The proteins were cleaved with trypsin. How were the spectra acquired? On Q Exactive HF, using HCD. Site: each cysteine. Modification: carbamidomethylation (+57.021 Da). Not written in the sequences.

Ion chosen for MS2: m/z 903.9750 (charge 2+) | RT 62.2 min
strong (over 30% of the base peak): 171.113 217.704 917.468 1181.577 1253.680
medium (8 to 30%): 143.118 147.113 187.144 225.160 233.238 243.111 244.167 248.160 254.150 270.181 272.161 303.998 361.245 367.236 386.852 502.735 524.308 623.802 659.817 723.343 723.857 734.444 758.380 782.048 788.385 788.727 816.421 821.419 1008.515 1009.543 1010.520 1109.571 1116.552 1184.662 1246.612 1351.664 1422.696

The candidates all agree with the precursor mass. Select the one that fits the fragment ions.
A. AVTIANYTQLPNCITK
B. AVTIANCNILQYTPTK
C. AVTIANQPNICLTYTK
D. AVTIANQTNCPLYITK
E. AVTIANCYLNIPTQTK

Choice D, AVTIANQTNCPLYITK.

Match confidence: 0.99
Assignments:
- 171.113: b2
- 1109.571: y9
- 272.161: b3
- 248.160: y2
- 1351.664: y11
- 143.118: a2
- 254.150: b3-H2O
- 361.245: y3
- 1422.696: y12
- 734.444: y6
- 1008.515: y8
- 524.308: y4
- 367.236: b4-H2O
- 244.167: a3
- 147.113: y1